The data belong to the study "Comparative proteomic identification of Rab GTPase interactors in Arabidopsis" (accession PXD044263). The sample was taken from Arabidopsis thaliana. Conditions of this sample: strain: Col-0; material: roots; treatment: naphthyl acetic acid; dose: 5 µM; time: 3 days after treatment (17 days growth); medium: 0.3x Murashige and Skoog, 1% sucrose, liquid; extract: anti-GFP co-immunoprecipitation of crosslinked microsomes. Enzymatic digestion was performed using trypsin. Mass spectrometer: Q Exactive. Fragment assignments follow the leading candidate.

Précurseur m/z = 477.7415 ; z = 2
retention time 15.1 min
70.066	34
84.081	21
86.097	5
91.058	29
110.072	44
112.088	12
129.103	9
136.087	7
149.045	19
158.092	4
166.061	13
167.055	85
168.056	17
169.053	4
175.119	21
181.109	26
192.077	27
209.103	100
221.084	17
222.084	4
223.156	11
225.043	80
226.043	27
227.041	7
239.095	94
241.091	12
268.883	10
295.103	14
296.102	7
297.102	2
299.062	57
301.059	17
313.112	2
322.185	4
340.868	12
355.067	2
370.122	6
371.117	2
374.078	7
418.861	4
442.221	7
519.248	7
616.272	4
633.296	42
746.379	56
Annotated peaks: L/I immonium = 86.097, H immonium = 110.072, R-NH3 immonium = 112.088, y1-NH3 = 158.092, y1 = 175.119, a2 = 181.109, b2 = 209.103, b3 = 322.185, y8 2+ = 442.221, y5 = 519.248, y6-NH3 = 616.272, y6 = 633.296, y7 = 746.379
Putative peptide: AHINSAGER [confident, 99%]
Theoretical neutral mass: 953.4679 Da
Mass error: +0.6 ppm
Share of listed intensity explained: 33%
Backbone bonds with an ion: 5 of 8
Neutral mass: 953.468 Da
Order taken from the database: S5-E8